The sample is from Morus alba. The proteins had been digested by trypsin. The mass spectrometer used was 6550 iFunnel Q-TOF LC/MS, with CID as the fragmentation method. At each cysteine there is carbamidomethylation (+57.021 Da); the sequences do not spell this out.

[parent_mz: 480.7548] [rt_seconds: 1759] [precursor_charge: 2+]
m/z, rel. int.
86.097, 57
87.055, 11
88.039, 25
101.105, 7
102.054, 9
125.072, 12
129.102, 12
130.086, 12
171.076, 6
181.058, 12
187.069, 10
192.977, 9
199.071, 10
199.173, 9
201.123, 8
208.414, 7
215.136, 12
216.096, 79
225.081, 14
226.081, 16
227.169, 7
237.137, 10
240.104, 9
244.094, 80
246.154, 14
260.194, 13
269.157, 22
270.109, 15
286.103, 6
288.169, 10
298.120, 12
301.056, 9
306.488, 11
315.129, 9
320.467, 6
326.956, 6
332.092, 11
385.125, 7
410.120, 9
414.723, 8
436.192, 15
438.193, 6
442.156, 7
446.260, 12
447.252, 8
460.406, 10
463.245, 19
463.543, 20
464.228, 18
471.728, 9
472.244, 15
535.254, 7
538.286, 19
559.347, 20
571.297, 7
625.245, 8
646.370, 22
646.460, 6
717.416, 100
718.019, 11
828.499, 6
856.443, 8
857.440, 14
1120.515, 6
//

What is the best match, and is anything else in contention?
NEASIGELK
Confidence: high, 99%

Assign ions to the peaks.
y7 717.416, b2 244.094, a2 216.096, immonium L/I 86.097, y6 646.370, y5 559.347, b2-H2O 226.081, parent-NH3++ 472.244, y2 260.194, y4 446.260, y1-NH3 130.086, y1-H2O 129.102, a1 87.055, b3 315.129, immonium E 102.054, y8-H2O++ 414.723, SI internal 201.123

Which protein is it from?
1-deoxy-D-xylulose-5-phosphate reductoisomerase (DXR, A0A1D8KVV4), residues 131 to 139 (not unique: other genes encoding it, 2).

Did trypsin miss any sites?
No, none.